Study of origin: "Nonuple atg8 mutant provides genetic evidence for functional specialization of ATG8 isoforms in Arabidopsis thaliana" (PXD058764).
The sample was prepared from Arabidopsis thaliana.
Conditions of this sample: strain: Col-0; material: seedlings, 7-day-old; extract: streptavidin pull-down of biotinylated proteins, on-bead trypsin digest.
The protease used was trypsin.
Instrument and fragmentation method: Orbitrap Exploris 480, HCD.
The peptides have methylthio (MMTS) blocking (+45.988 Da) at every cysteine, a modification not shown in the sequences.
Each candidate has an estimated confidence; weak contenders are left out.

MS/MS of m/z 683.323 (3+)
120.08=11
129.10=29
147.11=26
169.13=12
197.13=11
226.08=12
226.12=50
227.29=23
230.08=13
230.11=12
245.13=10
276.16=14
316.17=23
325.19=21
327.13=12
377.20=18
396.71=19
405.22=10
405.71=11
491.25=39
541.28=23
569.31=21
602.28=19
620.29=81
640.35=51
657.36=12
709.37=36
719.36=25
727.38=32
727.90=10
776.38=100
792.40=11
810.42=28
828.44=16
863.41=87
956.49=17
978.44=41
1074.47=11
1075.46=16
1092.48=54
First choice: VPQPFASTQNDSGVENTEK, high, 95%
Mods: none
Bonds covered: 16 of 18
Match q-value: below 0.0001
Observed mass: 2046.947 Da
Order not fixed by the main ion series: V1-P2, P4-F5
Annotation: 120.08 imm F, 129.10 y1-H2O, 147.11 y1, 169.13 a2, 197.13 b2, 226.12 internal PQ, 230.08 internal ND, 230.11 internal TQ, 245.13 internal PF, 276.16 y2, 316.17 internal PFA, 325.19 b3, 377.20 y3, 491.25 y4, 541.28 internal PQPFA, 569.31 b5, 602.28 y5-H2O, 620.29 y5, 640.35 b6, 709.37 b7-H2O, 719.36 y6, 727.38 b7, 776.38 y7, 810.42 b8-H2O, 828.44 b8, 863.41 y8, 956.49 b9, 978.44 y9, 1074.47 y10-H2O, 1075.46 y10-NH3, 1092.48 y10